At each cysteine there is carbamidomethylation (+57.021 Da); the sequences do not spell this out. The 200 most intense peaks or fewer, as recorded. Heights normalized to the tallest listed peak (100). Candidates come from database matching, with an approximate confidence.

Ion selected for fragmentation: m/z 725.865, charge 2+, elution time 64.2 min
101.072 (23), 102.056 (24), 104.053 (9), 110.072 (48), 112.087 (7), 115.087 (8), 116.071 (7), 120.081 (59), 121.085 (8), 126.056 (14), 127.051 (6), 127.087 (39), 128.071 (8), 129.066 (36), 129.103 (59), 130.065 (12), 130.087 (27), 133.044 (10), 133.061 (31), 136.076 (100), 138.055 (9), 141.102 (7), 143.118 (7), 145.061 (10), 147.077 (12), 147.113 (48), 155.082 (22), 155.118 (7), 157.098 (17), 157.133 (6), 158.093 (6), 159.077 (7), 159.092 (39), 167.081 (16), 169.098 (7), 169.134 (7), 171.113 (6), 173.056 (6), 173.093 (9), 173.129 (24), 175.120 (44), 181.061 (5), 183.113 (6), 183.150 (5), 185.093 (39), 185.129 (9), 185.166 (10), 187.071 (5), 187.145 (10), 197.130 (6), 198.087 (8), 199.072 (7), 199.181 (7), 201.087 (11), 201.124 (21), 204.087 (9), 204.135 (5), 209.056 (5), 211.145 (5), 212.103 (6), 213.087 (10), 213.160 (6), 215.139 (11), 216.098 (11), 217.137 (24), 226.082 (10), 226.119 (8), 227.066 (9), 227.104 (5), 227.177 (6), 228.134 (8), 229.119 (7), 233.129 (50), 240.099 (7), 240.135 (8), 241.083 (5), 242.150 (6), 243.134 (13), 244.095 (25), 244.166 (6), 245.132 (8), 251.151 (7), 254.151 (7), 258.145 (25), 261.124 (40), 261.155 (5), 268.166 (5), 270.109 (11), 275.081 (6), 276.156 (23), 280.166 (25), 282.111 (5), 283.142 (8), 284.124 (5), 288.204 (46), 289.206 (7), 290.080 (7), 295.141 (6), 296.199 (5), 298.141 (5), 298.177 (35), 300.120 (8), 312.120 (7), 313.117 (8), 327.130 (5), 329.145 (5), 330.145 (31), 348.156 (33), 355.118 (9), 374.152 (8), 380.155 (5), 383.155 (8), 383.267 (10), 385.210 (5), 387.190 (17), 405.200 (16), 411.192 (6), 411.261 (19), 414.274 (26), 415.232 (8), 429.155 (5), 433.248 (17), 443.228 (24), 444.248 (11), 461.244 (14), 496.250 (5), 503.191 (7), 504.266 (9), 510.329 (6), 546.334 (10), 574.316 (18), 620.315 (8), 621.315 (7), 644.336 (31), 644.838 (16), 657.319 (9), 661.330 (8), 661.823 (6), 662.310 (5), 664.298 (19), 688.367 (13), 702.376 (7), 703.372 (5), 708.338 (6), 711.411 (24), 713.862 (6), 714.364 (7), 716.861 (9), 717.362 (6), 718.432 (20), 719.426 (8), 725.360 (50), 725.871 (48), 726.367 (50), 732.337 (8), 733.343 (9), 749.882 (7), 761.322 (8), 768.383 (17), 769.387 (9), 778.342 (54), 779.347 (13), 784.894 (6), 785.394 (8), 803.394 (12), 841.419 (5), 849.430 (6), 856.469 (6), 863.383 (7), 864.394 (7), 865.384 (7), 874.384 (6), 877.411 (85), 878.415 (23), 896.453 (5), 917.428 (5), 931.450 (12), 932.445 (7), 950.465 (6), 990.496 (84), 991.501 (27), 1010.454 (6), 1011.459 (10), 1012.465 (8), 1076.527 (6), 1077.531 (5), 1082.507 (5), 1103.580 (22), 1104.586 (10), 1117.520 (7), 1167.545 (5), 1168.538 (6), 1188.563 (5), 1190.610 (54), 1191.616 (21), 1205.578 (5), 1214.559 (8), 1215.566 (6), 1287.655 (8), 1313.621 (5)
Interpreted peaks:
147.113 → y1 +K
276.156 → y2 +E
405.200 → y3 +E
504.266 → y4 +V
664.298 → y5 +C
778.342 → y6 +N
877.411 → y7 +V
990.496 → y8 +I
1103.580 → y9 +I
1190.610 → y10 +S
1287.655 → y11 +P
644.336 → y11^2
261.124 → b2 +YP
348.156 → b3 +S
461.244 → b4 +I
129.103 → y1-18
130.087 → y1-17
258.145 → y2-18
387.190 → y3-18
761.322 → y6-17
330.145 → b3-18
443.228 → b4-18
233.129 → a2
433.248 → a4
716.861 → p-18^2
725.871 → p^2
280.166 → PSI-18 internal
298.177 → PSI internal
374.152 → VNC internal
411.261 → PSII internal
503.191 → NCVE internal
510.329 → PSIIV internal
102.056 → Imm-E
133.044 → Imm-C(cam)
136.076 → Imm-Y
644.838 → y11^2 M+1
717.362 → p-18^2 M+1
726.367 → p^2 M+1
779.347 → y6 M+1
878.415 → y7 M+1
991.501 → y8 M+1
1104.586 → y9 M+1
1191.616 → y10 M+1
Interpretation: YPSIIVNCVEEK
Probability: 0.99
Modified residues: only the fixed ones
Elemental formula: C64H103N15O21S
Matched intensity: 43%
Protein: 5'-3' exoribonuclease 2 (XRN2, Q9H0D6)
Precursor neutral mass: 1449.715 Da
Stretches of unproven order: none

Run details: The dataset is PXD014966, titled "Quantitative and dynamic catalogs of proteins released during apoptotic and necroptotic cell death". The sample was taken from Homo sapiens. Sample conditions: time: 7 h; method: label-free. Proteolytic enzyme: trypsin. Acquired with HCD fragmentation.